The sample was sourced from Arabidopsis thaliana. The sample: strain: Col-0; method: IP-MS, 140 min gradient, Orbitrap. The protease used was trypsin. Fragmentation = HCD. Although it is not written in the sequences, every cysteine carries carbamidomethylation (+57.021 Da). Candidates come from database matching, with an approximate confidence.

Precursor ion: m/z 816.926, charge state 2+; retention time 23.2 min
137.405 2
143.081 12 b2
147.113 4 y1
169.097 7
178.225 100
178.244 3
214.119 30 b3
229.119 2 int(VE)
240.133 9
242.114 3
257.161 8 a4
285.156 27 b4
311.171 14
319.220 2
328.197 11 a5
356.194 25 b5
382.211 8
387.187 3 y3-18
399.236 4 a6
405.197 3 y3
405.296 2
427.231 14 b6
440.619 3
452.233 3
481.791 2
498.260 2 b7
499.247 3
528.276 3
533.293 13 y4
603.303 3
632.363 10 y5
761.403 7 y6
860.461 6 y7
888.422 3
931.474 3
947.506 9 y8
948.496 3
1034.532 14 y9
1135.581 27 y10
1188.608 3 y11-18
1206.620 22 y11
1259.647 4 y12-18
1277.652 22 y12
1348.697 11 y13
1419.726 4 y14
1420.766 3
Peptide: AAAAAAATSSVEVKEEK
Chance of being right: 99%
Mods: none | Share of listed intensity explained: 63% | Backbone bonds with an ion: 14 of 16 | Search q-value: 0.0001 | Stretches of unproven order: none